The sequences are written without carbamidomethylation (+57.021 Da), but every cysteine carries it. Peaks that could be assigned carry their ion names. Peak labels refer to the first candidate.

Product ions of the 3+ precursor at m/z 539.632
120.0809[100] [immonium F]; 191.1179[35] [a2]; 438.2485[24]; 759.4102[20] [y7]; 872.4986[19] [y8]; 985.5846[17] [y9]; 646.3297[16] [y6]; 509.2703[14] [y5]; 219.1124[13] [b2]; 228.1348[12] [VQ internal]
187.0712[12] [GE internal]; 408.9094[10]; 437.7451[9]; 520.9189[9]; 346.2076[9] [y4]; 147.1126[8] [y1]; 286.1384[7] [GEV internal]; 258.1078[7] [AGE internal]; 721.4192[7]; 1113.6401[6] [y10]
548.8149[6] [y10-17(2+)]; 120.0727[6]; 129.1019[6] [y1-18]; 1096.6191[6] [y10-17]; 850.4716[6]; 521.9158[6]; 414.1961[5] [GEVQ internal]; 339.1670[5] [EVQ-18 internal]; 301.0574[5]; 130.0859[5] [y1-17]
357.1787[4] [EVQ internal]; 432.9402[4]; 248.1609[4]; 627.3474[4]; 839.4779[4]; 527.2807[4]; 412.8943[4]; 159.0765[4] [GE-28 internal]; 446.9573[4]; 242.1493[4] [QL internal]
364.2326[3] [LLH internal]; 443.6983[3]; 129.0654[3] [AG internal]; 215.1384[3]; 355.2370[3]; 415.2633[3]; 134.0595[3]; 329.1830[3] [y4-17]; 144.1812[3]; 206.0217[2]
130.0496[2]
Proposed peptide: FAGEVQLLLHYAGAK
Est. probability: 99%
PTMs: none
Chemical formula: C76H117N19O20
Share of listed intensity explained: 72%
Backbone bonds with an ion: 9 of 14
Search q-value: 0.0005
Stretches of unproven order: F1-A2, G3-V5, A12-A14

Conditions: Sample conditions: organism: Arabidopsis thaliana; strain: Columbia; material: native 2D gel piece of submerged culture medium; genotype: wild type; medium: B5 liquid medium with 1% sucrose; extract: in-gel Lys-C/trypsin digest; in-gel activity: highest active spot. Protease for the digest: trypsin. Note that the data were acquired on Q Exactive with HCD fragmentation.